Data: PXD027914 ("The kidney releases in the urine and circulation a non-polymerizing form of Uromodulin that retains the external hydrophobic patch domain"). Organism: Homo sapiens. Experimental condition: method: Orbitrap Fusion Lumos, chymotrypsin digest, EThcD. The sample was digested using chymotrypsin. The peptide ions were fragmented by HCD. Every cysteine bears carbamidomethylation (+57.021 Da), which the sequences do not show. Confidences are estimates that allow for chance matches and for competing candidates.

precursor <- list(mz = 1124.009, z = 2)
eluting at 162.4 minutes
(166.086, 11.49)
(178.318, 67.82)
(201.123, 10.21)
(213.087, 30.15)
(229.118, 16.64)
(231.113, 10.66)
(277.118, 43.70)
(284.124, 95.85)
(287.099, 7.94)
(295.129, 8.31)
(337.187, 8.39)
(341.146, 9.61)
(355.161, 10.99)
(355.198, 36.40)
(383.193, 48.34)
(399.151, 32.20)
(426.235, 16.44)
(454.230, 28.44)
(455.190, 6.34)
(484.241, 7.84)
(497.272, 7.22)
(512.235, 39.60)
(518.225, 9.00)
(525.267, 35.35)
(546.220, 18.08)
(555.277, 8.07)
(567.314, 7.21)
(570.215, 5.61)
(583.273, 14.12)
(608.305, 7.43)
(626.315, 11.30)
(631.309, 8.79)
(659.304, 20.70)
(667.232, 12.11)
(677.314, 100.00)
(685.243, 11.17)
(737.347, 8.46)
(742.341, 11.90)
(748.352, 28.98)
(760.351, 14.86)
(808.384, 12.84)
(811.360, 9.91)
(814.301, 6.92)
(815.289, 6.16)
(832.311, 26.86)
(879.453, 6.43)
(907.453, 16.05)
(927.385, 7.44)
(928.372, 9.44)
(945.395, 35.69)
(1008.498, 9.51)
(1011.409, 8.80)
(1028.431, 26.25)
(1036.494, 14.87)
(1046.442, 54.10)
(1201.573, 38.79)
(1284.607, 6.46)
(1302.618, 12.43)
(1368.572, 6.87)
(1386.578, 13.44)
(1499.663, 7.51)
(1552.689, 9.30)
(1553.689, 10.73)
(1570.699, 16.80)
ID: NGDPADDFLTPDGALAPDAVEF, 99%
Molecular formula: C99H143N23O37
Intensity explained: 73%
Cleavages seen: 12 of 21
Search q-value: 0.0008
Source protein: IgGFc-binding protein (FCGBP, Q9Y6R7)
Location: 615-636
Taxon: Homo sapiens
Residues whose order the peaks leave open: N1-D3, P4-A5, P11-A14, P17-V20
Annotation: 166.086 = y1, 295.129 = y2, 677.314 = y6, 748.352 = y7, 1201.573 = y12, 1302.618 = y13, 287.099 = b3, 455.190 = b5, 570.215 = b6, 685.243 = b7, 832.311 = b8, 945.395 = b9, 1046.442 = b10, 1386.578 = b14, 1499.663 = b15, 1570.699 = b16, 277.118 = y2-H2O, 659.304 = y6-H2O, 1284.607 = y13-H2O, 667.232 = b7-H2O, 814.301 = b8-H2O, 815.289 = b8-NH3, 927.385 = b9-H2O, 928.372 = b9-NH3, 1028.431 = b10-H2O, 1368.572 = b14-H2O, 1552.689 = b16-H2O, 201.123 = int(VE-CO), 213.087 = int(DP), 229.118 = int(VE), 284.124 = int(DPA), 341.146 = int(GDPA), 355.161 = int(APDA), 383.193 = int(PDAV), 399.151 = int(DPAD), 454.230 = int(PDGAL), 512.235 = int(PDAVE), 525.267 = int(PDGALA), 546.220 = int(PADDF), 1553.689 = b16-H2O isotope